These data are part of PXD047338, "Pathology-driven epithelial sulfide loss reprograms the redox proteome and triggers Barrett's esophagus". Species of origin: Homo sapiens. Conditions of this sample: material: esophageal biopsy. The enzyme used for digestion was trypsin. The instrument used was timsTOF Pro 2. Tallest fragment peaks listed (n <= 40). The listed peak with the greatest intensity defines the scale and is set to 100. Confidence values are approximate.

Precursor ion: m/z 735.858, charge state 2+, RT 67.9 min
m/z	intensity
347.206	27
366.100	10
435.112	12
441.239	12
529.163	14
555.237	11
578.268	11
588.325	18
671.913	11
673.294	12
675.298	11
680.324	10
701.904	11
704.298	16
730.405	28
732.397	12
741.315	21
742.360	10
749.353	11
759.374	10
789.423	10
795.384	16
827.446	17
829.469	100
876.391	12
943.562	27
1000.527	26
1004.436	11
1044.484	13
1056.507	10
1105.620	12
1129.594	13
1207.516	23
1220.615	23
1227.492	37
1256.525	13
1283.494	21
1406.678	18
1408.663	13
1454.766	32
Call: YSDM(diox)IVAAIQAEK, probability 0.40
Precursor neutral mass: 1469.701 Da
Interpreted peaks:
347.206	27	n/a
366.100	10	n/a
435.112	12	n/a
441.239	12	n/a
529.163	14	b4
555.237	11	n/a
578.268	11	n/a
588.325	18	y5
671.913	11	n/a
673.294	12	n/a
675.298	11	n/a
680.324	10	n/a
701.904	11	n/a
704.298	16	n/a
730.405	28	y7
732.397	12	n/a
741.315	21	b6
742.360	10	n/a
749.353	11	n/a
759.374	10	n/a
789.423	10	n/a
795.384	16	n/a
827.446	17	n/a
829.469	100	y8
876.391	12	n/a
943.562	27	n/a
1000.527	26	n/a
1004.436	11	n/a
1044.484	13	n/a
1056.507	10	n/a
1105.620	12	n/a
1129.594	13	n/a
1207.516	23	n/a
1220.615	23	y11
1227.492	37	n/a
1256.525	13	n/a
1283.494	21	n/a
1406.678	18	n/a
1408.663	13	n/a
1454.766	32	n/a